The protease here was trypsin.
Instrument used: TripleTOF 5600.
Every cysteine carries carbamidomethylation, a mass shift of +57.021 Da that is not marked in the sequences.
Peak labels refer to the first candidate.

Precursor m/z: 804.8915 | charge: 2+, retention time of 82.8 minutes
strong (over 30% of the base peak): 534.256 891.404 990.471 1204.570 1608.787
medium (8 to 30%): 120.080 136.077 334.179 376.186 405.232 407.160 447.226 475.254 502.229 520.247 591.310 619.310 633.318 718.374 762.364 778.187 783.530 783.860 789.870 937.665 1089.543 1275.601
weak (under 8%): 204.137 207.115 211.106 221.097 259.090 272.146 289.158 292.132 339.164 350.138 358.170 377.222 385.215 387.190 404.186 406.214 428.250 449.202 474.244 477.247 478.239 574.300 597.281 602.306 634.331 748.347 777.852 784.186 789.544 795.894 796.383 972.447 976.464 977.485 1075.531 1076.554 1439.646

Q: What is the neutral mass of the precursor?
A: The calculation (m/z − 1.00728) × 2 returns 1607.768 Da.

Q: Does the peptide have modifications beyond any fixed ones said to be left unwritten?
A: No, nothing to report.

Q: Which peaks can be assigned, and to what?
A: 204.137 (y2), 376.186 (y4), 447.226 (y5), 534.256 (y6), 633.318 (y7), 762.364 (y8), 891.404 (y9), 990.471 (y10), 1089.543 (y11), 1204.570 (y12), 1275.601 (y13), 748.347 (y15²⁺), 334.179 (b3), 520.247 (b5), 619.310 (b6), 718.374 (b7), 976.464 (b9), 1075.531 (b10), 358.170 (y4-H2O), 972.447 (y10-H2O), 502.229 (b5-H2O), 591.310 (a6), 795.894 (precursor-H2O²⁺), 796.383 (precursor-NH3²⁺), 1608.787 (precursor), 259.090 (int EE), 292.132 (int GYA), 350.138 (int YAD), 387.190 (int EVSA), 407.160 (int GYAD), 449.202 (int YADV), 136.077 (immonium Y)

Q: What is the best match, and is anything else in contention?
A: LGYADVVEEVSAGDGK (prob. 99%)

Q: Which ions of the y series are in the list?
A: y2, y4, y5, y6, y7, y8, y9, y10, y11, y12, y13 and y15.

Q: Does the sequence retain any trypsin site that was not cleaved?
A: It has none.